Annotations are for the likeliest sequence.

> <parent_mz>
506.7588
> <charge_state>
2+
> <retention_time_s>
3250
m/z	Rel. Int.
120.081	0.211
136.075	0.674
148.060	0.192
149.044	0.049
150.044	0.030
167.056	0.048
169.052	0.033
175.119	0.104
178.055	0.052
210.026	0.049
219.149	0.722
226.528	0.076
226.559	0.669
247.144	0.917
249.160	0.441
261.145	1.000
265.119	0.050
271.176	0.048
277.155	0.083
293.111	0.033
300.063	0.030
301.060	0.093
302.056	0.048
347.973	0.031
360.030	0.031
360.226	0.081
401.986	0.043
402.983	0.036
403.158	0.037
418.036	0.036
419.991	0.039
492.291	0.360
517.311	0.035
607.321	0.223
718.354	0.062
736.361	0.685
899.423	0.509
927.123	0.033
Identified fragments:
175.119  y1 +R
492.291  y4 +GFL
607.321  y5 +D
736.361  y6 +E
899.423  y7 +Y
277.155  b2 +IY
271.176  y2-NH3
718.354  y6-H2O
249.160  a2
265.119  internal YE-CO
293.111  internal YE
120.081  immonium F
136.075  immonium Y
Leading candidate: IYEDGFLR 0.99
Chemical formula: C47H69N11O14 | Monoisotopic mass: 1011.5025 Da | Precursor mass error: +0.5 ppm | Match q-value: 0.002

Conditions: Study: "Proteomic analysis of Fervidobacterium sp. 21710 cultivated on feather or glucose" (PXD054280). Sample details: organism: Fervidobacterium sp; strain: DSM 21710; genome: CP126500. The protease here was trypsin. The instrument in this experiment was Orbitrap Exploris 480.